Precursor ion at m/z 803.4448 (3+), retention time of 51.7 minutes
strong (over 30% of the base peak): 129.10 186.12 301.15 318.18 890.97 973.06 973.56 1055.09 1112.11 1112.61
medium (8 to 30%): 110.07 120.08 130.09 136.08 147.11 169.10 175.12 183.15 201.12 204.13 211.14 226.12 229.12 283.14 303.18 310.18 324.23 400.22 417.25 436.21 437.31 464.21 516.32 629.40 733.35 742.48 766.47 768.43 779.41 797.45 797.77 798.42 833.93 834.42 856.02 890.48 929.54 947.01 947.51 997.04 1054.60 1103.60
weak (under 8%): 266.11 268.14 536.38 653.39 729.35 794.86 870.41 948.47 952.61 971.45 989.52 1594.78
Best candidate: GKDYSFSSVRVETPLLLVVNGK
Certainty: 99%
Formula: C109H178N28O33
Share of listed intensity explained: 83%
Backbone bonds with an ion: 14 of 21
Precursor neutral mass: 2407.313 Da
Order not fixed by the main ion series: G1-K2, S7-V9, R10-T13, P14-L15
Ions assigned: 129.10 = y1-H2O, 1112.61 = y20(2+)+i, 186.12 = b2, 973.56 = y18(2+)+i, 1112.11 = y20(2+), 301.15 = b3, 318.18 = y3, 1055.09 = y19(2+)+i, 973.06 = y18(2+), 890.97 = b16(2+)+i, 417.25 = y4, 1054.60 = y19(2+), 947.51 = b17(2+)+i, 204.13 = y2, 283.14 = b3-H2O, 929.54 = y17(2+), 890.48 = b16(2+), 947.01 = b17(2+), 229.12 = int(VE), 211.14 = int(PL), 324.23 = int(PLL), 516.32 = y5, 833.93 = b15(2+), 856.02 = y16(2+), 797.77 = precursor-NH3(3+), 1103.60 = y20-NH3(2+), 169.10 = b2-NH3, 797.45 = precursor-H2O(3+), 201.12 = int(VE-CO), 120.08 = F immonium, 183.15 = int(PL-CO), 437.31 = int(PLLL), 136.08 = Y immonium, 147.11 = y1, 629.40 = y6, 464.21 = b4, 742.48 = y7, 400.22 = y4-NH3, 130.09 = y1-NH3, 952.61 = y9, 971.45 = b9, 536.38 = int(PLLLV)

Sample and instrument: The sample analysed here came from Homo sapiens. Proteolysis: trypsin. Fragmentation: HCD.